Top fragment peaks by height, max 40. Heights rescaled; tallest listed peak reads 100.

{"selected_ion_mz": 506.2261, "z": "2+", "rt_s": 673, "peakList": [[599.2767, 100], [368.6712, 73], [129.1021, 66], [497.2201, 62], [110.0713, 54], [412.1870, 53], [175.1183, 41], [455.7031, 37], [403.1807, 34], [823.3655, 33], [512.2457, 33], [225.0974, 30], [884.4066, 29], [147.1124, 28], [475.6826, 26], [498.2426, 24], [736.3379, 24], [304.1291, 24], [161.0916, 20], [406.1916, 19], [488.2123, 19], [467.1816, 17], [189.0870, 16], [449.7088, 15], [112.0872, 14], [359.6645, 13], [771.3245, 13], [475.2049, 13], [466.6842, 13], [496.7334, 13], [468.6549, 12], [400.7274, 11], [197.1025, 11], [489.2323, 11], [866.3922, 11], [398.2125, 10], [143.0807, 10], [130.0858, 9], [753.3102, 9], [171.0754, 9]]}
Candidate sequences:
- TSSHSSSYR (99%)
Modified residues: none
Molecular formula: C40H62N14O17
Calculated monoisotopic mass: 1010.4417 Da
Share of listed intensity explained: 62%
Bond coverage: 6 of 8
Protein: Histone-lysine N-methyltransferase SETD2 (SETD2, Q9BYW2)
Residues: 473-481
Residues whose order the peaks leave open: S6-Y8
Peak labels: 110.07 is Imm-H | 112.09 is Imm-R-NH3 | 161.09 is a2 | 171.08 is b2-H2O | 175.12 is y1 | 189.09 is b2 | 197.10 is internal SH-CO | 225.10 is internal SH | 359.66 is y6-H2O++ | 368.67 is y6++ | 403.18 is y7-H2O++ | 412.19 is y7++ | 455.70 is y8++ | 497.22 is prec-H2O++ | 512.25 is y4 | 599.28 is y5 | 736.34 is y6 | 823.37 is y7

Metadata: The sample is from Homo sapiens. Experimental condition: material: cell line; strain: 59M. Protein digestion was performed with trypsin. Precursor fragmentation: HCD.